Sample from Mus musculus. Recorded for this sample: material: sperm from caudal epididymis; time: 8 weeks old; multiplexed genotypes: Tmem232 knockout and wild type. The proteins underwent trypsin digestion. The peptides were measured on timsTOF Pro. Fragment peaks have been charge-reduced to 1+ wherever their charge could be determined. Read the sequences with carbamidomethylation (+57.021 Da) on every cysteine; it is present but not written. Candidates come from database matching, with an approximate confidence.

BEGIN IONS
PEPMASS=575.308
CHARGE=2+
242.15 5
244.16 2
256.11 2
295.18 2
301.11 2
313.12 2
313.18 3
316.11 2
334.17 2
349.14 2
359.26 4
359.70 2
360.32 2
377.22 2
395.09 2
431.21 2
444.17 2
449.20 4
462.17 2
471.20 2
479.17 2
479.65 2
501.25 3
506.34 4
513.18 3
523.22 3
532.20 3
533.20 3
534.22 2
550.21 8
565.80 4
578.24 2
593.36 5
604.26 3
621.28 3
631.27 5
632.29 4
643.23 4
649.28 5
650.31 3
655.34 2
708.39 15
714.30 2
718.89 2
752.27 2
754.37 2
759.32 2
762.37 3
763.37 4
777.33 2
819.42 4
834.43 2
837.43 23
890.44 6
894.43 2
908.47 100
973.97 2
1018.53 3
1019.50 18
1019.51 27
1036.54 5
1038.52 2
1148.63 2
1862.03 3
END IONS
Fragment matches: 242.15 is b(2); 295.18 is b(3)-H2O; 313.18 is b(3); 316.11 is int. AED; 359.26 is y(3); 444.17 is int. QAED; 449.20 is int. DSFV; 506.34 is y(4); 593.36 is y(5); 708.39 is y(6); 819.42 is y(7)-H2O; 837.43 is y(7); 890.44 is b(8); 908.47 is y(8); 1018.53 is y(9)-H2O; 1019.50 is y(9)-NH3; 1036.54 is y(9)
Best match: LQAEDSFVLK (0.99)
PTMs: none | Cleavages seen: 8 of 9 | Observed mass: 1148.601 Da | Order not fixed by the main ion series: L9-K10